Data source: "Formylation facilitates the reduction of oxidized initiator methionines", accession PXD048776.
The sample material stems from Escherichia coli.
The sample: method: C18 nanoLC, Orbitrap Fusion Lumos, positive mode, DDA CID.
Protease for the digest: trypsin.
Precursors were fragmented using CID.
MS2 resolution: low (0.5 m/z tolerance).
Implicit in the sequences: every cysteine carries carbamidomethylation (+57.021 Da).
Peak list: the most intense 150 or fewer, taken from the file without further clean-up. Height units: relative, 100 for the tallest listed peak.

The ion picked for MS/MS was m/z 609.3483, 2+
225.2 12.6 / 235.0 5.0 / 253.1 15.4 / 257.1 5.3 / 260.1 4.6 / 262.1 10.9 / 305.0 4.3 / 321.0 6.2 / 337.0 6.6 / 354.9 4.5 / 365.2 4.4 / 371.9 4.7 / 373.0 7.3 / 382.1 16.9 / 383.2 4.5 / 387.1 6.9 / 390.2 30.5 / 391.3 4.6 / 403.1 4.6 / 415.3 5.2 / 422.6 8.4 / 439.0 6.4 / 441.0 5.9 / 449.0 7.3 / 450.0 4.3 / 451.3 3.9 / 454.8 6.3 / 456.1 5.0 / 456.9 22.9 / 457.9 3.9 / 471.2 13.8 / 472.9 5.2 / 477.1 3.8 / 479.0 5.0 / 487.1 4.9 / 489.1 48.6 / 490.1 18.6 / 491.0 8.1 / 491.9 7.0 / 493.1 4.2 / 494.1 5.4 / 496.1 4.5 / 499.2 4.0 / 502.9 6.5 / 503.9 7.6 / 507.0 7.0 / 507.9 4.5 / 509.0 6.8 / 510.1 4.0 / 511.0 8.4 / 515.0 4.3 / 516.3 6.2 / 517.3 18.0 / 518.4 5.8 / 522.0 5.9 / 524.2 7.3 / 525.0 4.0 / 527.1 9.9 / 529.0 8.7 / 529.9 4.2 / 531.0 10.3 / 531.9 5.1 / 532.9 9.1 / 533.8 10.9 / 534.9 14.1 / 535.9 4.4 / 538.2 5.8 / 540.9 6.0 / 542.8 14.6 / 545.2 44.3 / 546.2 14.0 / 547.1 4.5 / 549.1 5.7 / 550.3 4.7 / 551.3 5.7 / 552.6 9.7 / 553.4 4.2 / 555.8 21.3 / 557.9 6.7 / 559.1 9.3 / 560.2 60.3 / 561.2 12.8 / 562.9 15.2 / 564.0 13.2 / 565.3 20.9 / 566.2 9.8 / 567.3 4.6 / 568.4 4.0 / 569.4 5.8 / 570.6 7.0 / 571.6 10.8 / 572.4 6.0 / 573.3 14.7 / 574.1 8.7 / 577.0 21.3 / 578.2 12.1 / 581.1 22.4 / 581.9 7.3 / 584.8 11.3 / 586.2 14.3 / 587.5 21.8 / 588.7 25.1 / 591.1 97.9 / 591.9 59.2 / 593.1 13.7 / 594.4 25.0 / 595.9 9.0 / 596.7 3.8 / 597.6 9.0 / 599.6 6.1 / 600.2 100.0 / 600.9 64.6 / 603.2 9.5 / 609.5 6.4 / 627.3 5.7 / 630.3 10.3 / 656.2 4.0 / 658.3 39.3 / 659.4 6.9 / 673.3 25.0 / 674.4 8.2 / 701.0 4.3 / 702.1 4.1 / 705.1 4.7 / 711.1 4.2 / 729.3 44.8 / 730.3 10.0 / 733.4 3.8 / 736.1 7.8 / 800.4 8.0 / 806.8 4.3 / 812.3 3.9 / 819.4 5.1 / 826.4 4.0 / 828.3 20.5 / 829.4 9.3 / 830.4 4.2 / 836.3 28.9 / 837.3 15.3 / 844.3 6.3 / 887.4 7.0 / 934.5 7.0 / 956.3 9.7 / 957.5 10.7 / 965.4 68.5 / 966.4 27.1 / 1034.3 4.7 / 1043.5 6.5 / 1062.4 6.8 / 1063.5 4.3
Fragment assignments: 262.1 -> y2, 390.2 -> y3, 489.1 -> y4, 560.2 -> y5, 673.3 -> y6, 836.3 -> y7, 965.4 -> y8, 253.1 -> b2, 382.1 -> b3, 545.2 -> b4, 658.3 -> b5, 729.3 -> b6, 828.3 -> b7, 956.3 -> b8, 1043.5 -> b9, 471.2 -> y4-H2O, 235.0 -> b2-H2O, 517.3 -> a4, 630.3 -> a5, 600.2 -> precursor-H2O++, 383.2 -> b3 M+1, 391.3 -> y3 M+1, 490.1 -> y4 M+1, 546.2 -> b4 M+1, 561.2 -> y5 M+1, 659.4 -> b5 M+1, 674.4 -> y6 M+1, 730.3 -> b6 M+1, 829.4 -> b7 M+1, 837.3 -> y7 M+1, 966.4 -> y8 M+1
Best hit: [Delta:H(2)C(2)]-ILEYLAVQSR [good, 85%]
Modifications: an acetaldehyde adduct on the N-terminus
Calculated mass: 1216.6816 Da
Precursor error: +0.4 ppm
Backbone bonds with an ion: 8 of 9
Protein: Lon protease (lon, P0A9M0)
Residues: 334-343
Protein's organism: Escherichia coli
Precursor neutral mass: 1216.682 Da
Residues whose order the peaks leave open: I1-L2